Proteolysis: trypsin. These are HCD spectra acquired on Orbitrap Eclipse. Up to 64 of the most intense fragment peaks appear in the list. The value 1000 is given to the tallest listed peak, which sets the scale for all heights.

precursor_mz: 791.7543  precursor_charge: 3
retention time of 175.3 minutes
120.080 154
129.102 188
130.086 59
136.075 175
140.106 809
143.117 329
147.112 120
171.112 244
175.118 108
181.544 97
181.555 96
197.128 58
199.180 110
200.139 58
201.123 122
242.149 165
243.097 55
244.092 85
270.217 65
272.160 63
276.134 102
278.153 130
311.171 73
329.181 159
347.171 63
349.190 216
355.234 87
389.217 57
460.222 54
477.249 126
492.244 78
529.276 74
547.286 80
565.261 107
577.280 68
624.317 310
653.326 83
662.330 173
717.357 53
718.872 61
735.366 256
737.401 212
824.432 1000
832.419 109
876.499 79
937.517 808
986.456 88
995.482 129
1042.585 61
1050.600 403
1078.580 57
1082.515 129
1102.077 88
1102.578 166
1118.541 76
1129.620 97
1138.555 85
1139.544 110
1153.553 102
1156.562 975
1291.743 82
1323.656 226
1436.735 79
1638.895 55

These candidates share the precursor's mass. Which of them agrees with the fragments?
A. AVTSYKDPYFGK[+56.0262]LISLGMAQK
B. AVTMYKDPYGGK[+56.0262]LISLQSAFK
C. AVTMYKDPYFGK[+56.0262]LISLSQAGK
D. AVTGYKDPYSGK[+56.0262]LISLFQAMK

Candidate D, AVTGYKDPYSGK[+56.0262]LISLFQAMK. Matches (b and y ions) = 5 for A, 4 for B, 4 for C and 25 for D.

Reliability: 90%
Ions assigned:
120.080	imm(F)
129.102	y1-H2O+
130.086	y1-NH3+
136.075	imm(Y)
143.117	a2+
147.112	y1+
171.112	b2+
201.123	int. VT
242.149	int. GK[+56.0262]
272.160	b3+
276.134	int. FQ
278.153	y2+
311.171	b4-H2O+
329.181	b4+
347.171	int. FQA
349.190	y3+
355.234	int. GK[+56.0262]L
389.217	int. LFQ
460.222	y4-NH3+
477.249	y4+
492.244	b5+
624.317	y5+
653.326	b12-H2O++
662.330	b12++
717.357	b7-H2O+
718.872	b13++
735.366	b7+
737.401	y6+
824.432	y7+
832.419	b8+
937.517	y8+
995.482	b9+
1050.600	y9+
1082.515	b10+
1102.077	y19++
1102.578	y19++ isotope
1139.544	b11+
1291.743	y11+
1323.656	b12+
1436.735	b13+
1638.895	y14+